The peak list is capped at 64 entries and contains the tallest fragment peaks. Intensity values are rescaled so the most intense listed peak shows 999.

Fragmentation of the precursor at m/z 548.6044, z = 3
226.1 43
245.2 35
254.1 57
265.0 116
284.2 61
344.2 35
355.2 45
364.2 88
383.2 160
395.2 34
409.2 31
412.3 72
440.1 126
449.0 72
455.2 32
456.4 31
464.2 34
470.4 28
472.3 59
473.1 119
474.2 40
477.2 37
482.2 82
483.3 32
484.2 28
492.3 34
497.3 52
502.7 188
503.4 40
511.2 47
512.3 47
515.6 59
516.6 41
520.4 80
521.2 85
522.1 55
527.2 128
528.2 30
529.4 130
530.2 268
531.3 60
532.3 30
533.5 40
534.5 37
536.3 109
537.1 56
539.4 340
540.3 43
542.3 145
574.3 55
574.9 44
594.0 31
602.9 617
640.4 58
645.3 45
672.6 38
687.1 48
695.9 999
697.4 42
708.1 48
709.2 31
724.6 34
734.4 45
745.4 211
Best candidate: GPVWVTGSSQVHM(+15.99)SR [high]
PTMs: oxidation on M13
Formula: C70H110N22O22S
Calculated mass: 1642.7886 Da
Observed mass: 1642.791 Da
Order not fixed by the main ion series: G1-P2, S8-Q10, V11-H12, M13-R15
Interpreted peaks: 254.1 = b3, 409.2 = y3, 440.1 = b4, 502.7 = y9²⁺, 521.2 = b5-H2O, 539.4 = b5, 540.3 = b5+i, 602.9 = y11²⁺, 640.4 = b6, 645.3 = y5, 695.9 = y12²⁺, 697.4 = b7, 745.4 = y13²⁺

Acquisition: Conditions of this sample: run type: standard; material: synthetic tryptic peptide pool. Instrument = Orbitrap Fusion ETD; fragmentation = CID. The fragment scans are low resolution (about ±0.5 m/z). Sample: chemically synthesised peptides.